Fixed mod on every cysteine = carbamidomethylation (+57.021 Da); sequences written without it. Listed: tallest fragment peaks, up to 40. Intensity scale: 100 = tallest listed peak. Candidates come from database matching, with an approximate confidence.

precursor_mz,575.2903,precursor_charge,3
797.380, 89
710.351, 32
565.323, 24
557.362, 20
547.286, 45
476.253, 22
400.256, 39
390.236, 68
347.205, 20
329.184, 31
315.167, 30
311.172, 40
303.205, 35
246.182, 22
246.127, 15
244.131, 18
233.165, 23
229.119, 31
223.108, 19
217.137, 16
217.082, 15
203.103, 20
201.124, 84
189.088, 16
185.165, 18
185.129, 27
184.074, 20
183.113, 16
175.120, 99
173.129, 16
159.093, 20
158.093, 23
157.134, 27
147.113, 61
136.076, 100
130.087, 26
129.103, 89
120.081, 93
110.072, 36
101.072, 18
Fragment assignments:
y1 +R 175.120
y3 +AT 347.205
y4 +E 476.253
y5 +A 547.286
y6 +Y 710.351
y7 +S 797.380
y1-NH3 158.093
a2 203.103
imm(Y) 136.076
Proposed sequence: TEGELVNALSYAEATR - good, 90%
Modified residues: none
Molecular formula: C73H118N20O28
Monoisotopic mass: 1722.8424 Da
Intensity explained: 31%
Backbone bonds with an ion: 6 of 15
Protein match: Mitochondrial import receptor subunit tom70 (tom70, P23231)
Protein positions: 583-598
Protein's organism: Neurospora crassa
Neutral mass: 1722.849 Da
Stretches of unproven order: T1-L9, A14-T15

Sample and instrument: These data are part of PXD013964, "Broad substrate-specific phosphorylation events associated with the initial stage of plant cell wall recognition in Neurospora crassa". The sample was sourced from Neurospora crassa. Recorded for this sample: strain: FGSC 2489; genotype: wild type; medium: Vogel's salts, pre-grown on 2% sucrose; treatment: D-xylose; dose: 2 mM; time: 2 minute. Digestion enzyme: trypsin. Mass spectrometer: Q Exactive.